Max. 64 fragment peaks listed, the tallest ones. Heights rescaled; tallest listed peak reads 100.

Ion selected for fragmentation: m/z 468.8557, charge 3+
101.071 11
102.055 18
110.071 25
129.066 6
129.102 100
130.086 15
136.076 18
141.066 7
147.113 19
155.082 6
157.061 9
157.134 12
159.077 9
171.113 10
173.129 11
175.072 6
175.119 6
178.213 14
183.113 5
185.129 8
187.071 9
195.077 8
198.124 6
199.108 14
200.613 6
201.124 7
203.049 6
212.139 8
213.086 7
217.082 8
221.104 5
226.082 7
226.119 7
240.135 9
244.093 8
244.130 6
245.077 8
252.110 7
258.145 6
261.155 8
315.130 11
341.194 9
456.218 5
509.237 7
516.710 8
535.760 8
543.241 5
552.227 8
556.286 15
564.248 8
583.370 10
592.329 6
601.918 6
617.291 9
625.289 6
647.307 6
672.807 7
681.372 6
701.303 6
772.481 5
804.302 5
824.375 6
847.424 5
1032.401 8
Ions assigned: y1-H2O 129.10; immonium H 110.07; y1 147.11; immonium E 102.06; y1-NH3 130.09; y5 564.25; y10²⁺ 552.23; y9²⁺ 516.71; y9 1032.40; y2-H2O 258.15; y6 701.30; b1 203.05
Likeliest peptide: (ac)-C(cam)VADESHAGC(cam)EK
Posterior probability: 99%
Also possible: n/a
Formula: C54H85N17O23S2
Calculated monoisotopic mass: 1403.5446 Da
Explained intensity: 36%
Cleavages seen: 6 of 11
Neutral mass: 1403.545 Da
Order not fixed by the main ion series: D4-S6, A8-E11

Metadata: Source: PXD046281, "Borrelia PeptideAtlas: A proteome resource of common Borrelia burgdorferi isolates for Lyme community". Material from Borreliella burgdorferi was analysed. The sample: run type: fraction series; strain: B31-5A4; extract: total proteome, high pH reversed-phase fractionation; fraction: fraction 7.